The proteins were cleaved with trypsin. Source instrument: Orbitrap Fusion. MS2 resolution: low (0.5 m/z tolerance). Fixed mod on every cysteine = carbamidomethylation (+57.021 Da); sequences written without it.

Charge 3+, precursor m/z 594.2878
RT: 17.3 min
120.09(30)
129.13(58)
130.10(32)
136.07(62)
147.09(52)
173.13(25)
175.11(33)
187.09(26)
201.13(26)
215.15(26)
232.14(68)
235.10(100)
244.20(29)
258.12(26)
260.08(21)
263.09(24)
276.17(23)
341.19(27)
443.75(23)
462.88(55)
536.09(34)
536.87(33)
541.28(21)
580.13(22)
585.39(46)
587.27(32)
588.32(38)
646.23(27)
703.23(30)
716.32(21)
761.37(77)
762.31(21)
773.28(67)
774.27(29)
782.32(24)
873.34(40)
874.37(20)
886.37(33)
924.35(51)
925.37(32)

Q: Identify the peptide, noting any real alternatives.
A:
- CVYCAQLLGSNDRPK [99%]

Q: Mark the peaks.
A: [(129.13, "y1-18"), (136.07, "Imm-Y"), (147.09, "y1"), (232.14, "a2"), (244.20, "y2"), (258.12, "y4^2"), (260.08, "b2"), (443.75, "y8^2"), (541.28, "y14^3"), (588.32, "precursor-18^3"), (716.32, "y6"), (761.37, "y13^2"), (773.28, "y7"), (774.27, "y7+i"), (782.32, "b6"), (886.37, "y8")]

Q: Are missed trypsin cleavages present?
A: No.

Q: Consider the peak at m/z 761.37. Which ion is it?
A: m/z 761.37 is y13^2: the last 13 residues (YCAQLLGSNDRPK), charge 2+.

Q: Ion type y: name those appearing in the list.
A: y1, y2, y4, y6, y7, y8, y13 and y14.